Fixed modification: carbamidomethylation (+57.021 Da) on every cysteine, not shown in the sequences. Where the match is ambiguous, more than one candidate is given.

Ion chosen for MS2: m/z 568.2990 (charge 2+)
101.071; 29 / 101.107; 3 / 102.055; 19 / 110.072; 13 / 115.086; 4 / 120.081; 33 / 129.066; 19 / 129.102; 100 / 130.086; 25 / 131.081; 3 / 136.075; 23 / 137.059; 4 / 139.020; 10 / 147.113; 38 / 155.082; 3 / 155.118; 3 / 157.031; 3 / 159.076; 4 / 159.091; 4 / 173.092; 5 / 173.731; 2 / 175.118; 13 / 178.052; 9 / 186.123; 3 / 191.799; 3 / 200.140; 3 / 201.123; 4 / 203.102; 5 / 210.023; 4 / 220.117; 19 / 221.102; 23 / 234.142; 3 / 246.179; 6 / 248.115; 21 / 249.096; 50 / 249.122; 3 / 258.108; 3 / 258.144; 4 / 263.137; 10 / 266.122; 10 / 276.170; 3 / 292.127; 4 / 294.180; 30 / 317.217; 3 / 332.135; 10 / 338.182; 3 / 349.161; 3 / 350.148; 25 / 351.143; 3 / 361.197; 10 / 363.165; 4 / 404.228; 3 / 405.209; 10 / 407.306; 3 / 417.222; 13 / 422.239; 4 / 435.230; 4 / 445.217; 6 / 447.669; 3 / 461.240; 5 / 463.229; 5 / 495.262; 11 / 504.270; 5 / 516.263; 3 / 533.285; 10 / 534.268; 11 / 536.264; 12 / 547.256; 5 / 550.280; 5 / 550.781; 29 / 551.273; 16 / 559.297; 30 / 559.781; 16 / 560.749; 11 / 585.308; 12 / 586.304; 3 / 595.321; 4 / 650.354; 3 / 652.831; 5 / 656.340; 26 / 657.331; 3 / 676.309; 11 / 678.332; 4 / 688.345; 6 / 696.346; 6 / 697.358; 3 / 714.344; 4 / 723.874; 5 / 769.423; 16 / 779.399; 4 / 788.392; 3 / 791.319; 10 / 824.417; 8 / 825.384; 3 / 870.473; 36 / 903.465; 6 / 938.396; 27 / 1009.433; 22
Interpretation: QHTIAYQFK
Estimated confidence: 0.99
Mods: none; Theoretical neutral mass: 1134.5822 Da; Precursor mass error: +1.1 ppm; Share of listed intensity explained: 58%; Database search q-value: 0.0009; Protein: Protein LiaH (liaH, O32201); Position in protein: 49-57; Taxon: Bacillus subtilis; Residues the ladder does not order: none
Peak annotations: 147.113 is y1, 294.180 is y2, 422.239 is y3, 585.308 is y4, 656.340 is y5, 769.423 is y6, 870.473 is y7, 504.270 is y8^2, 266.122 is b2, 714.344 is b6, 129.102 is y1-18, 130.086 is y1-17, 276.170 is y2-18, 404.228 is y3-18, 405.209 is y3-17, 495.262 is y8-18^2, 248.115 is b2-18, 249.096 is b2-17, 349.161 is b3-18, 350.148 is b3-17, 463.229 is b4-17, 533.285 is b5-18, 534.268 is b5-17, 696.346 is b6-18, 824.417 is b7-18, 825.384 is b7-17, 101.071 is a1, 559.297 is p-18^2, 559.781 is p-17^2, 292.127 is YQ internal, 363.165 is AYQ internal, 101.107 is imm K, 110.072 is imm H, 120.081 is imm F, 136.075 is imm Y

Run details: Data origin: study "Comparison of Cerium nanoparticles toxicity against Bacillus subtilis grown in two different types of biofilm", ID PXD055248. The analysed material came from Bacillus subtilis. The study compares the proteome of Bacillus subtilis grown in two biofilm modes, pellicle biofilm and swarming, and the bacterial response to cerium oxide and SiO2 nanoparticles at high and low concentrations in each mode. Shotgun proteomics was used to find differences linked to growth mode, such as sporulation, and to nanoparticle exposure, such as iron homeostasis. Recorded for this sample: strain: NCIB3610. Proteins were proteolysed with trypsin. Measurements were performed with Q Exactive as the instrument.